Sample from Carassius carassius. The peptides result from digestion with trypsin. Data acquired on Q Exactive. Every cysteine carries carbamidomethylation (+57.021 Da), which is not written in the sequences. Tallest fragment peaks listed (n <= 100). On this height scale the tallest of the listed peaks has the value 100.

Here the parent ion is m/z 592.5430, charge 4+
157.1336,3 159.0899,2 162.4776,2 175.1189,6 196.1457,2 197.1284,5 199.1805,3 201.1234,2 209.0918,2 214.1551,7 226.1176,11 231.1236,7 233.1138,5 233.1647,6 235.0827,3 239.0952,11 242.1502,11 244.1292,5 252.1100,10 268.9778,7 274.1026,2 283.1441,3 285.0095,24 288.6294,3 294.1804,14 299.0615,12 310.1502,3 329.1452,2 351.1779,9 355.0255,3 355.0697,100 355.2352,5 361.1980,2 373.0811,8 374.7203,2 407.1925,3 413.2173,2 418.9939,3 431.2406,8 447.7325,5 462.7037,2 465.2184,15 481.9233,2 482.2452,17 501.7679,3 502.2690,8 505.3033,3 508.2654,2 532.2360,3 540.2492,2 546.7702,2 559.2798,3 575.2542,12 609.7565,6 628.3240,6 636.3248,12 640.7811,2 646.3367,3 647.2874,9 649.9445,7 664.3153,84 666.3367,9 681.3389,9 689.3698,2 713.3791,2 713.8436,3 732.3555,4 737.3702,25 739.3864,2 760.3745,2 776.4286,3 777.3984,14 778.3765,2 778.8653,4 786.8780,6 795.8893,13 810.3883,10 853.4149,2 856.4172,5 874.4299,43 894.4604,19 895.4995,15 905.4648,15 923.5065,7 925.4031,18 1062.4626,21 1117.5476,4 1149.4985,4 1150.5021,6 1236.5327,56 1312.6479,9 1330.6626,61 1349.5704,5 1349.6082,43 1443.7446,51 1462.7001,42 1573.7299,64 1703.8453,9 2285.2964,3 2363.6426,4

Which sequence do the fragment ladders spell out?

The precursor appears at m/z 592.5430 with charge 4+; its neutral mass is 2366.143 Da.

Stepping through the y ions from the C-terminus, beginning from water plus a proton (19.018):
y2 294.1804: +275.1626 = maybe F + K; order not shown
y3 431.2406: +137.0602 = H
y5 681.3389: +250.0983 = maybe S + Y; order not shown
y6 810.3883: +129.0494 = E
y7 925.4031: +115.0148 = D
y8 1062.4626: +137.0595 = H
y9 1149.4985: +87.0359 = S
y10 1236.5327: +87.0342 = S
y11 1349.6082: +113.0755 = L/I
y12 1462.7001: +113.0919 = L/I
y14 1703.8453: +241.1452 = maybe L/I + Q; order not shown
Interval from the last y ion to the full peptide (MH+): 663.30 = an unread stretch

b ladder (N-terminus first), start = proton (1.007):
b2 252.1100: +251.1027 = maybe H + N; order not shown
b3 351.1779: +99.0679 = V
b4 465.2184: +114.0405 = N
b6 664.3153: +199.0969 = maybe A + Q; order not shown
b7 777.3984: +113.0831 = L/I
b8 905.4648: +128.0664 = Q

Result: {251.1027}VN{199.0969}LQLLSSHDE{250.0983}H{275.1626}, incomplete where a mass is shown. Leu and Ile weigh the same, so both are written L.

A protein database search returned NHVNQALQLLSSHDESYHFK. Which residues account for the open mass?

NH weighs 251.102, for the gap of 251.1027.
QA weighs 199.096, for the gap of 199.0969.
SY weighs 250.095, for the gap of 250.0983.
FK weighs 275.163, for the gap of 275.1626.
Calculated mass 2366.140 Da; observed 2366.143 Da.

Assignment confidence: firm
Fragment annotation:
ion	m/z
b(6)	664.3153
y(13)-NH3	1573.7299
y(10)	1236.5327
y(11)	1349.6082
y(12)	1462.7001
y(8)	1062.4626
y(7)	925.4031
b(4)	465.2184
b(8)	905.4648
y(2)	294.1804
b(7)	777.3984
y(13)++	795.8893
y(9)++	575.2542
a(6)	636.3248
int. LQ	242.1502
b(2)	252.1100
y(6)	810.3883
b(6)-NH3	647.2874
y(5)	681.3389
y(14)	1703.8453
b(3)	351.1779
y(3)	431.2406
int. LQ-CO	214.1551
y(13)-H2O++	786.8780
y(10)-H2O++	609.7565
b(4)++	233.1138
int. LQL	355.2352
y(9)	1149.4985
b(5)-NH3++	288.6294
b(2)-NH3	235.0827
b(7)-NH3	760.3745
int. VNQA	413.2173
b(13)-NH3++	713.3791
int. LS	201.1234